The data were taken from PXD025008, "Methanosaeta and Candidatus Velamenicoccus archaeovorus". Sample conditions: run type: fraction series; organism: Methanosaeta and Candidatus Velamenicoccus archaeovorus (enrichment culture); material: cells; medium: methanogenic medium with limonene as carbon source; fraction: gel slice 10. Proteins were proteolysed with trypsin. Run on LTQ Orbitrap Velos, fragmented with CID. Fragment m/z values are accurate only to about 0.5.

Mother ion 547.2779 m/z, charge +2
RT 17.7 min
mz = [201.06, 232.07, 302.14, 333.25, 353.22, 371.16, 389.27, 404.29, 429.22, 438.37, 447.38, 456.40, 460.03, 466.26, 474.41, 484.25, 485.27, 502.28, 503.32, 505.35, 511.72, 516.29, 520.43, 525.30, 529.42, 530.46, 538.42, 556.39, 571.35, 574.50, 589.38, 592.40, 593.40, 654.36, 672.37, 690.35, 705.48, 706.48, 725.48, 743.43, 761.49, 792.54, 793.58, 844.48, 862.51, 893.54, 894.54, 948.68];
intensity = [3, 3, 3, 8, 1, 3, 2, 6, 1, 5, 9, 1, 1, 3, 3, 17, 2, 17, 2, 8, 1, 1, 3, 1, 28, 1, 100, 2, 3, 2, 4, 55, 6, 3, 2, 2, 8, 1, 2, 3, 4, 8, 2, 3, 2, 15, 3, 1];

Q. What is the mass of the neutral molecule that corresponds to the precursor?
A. The expression (m/z − 1.00728) × 2 evaluates to 1092.541 Da.

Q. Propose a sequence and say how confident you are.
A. AETSISTATGR
P(correct): 99%

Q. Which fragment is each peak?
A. 232.07 is y2, 333.25 is y3, 404.29 is y4, 505.35 is y5, 592.40 is y6, 705.48 is y7, 792.54 is y8, 893.54 is y9, 447.38 is y9²⁺, 201.06 is b2, 302.14 is b3, 389.27 is b4, 502.28 is b5, 589.38 is b6, 761.49 is b8, 862.51 is b9, 574.50 is y6-H2O, 371.16 is b4-H2O, 484.25 is b5-H2O, 571.35 is b6-H2O, 672.37 is b7-H2O, 743.43 is b8-H2O, 844.48 is b9-H2O, 474.41 is a5, 538.42 is precursor-H2O²⁺, 485.27 is b5-H2O+i, 503.32 is b5+i, 593.40 is y6+i, 706.48 is y7+i, 793.58 is y8+i, 894.54 is y9+i

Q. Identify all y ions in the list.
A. y2, y3, y4, y5, y6, y7, y8 and y9.

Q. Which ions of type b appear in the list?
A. b2, b3, b4, b5, b6, b8 and b9.

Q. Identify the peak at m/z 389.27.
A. The ion at m/z 389.27 is b4, corresponding to the first 4 residues (AETS), charge 1+.

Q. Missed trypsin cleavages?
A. None.